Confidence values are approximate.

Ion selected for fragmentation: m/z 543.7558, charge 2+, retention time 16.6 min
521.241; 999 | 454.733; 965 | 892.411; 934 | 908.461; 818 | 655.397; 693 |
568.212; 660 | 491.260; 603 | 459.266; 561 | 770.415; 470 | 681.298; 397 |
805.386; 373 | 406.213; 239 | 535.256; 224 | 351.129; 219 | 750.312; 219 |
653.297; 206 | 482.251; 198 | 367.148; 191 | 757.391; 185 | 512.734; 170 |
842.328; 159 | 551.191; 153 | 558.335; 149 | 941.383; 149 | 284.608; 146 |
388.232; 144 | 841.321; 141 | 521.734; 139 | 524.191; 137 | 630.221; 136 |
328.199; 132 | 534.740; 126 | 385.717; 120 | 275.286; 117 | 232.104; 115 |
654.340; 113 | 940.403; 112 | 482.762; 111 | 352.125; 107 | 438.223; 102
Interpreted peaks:
| m/z | ion |
|---|---|
| 406.213 | y3 |
| 805.386 | y7 |
| 892.411 | y8 |
| 568.212 | b5 |
| 284.608 | b5^2 |
| 681.298 | b6 |
| 841.321 | b7 |
| 940.403 | b8 |
| 551.191 | b5-17 |
| 653.297 | a6 |
| 534.740 | parent-18^2 |
Peptide: (+57.02)-HSDGNLC(+57.02)VK (tentative, 45%); H(+57.02)SDGNLC(+57.02)VK (tentative, 40%)
The fragments leave the site open.
Protein's organism: Homo sapiens | Precursor neutral mass: 1085.497 Da

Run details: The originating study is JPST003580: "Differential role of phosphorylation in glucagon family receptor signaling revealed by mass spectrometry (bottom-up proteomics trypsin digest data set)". Taxon: Homo sapiens. Recorded for this sample: strain: FreeStyle 293-F; material: cells; treatment: vehicle (DMSO); time: 10 min. Digestion enzyme: trypsin.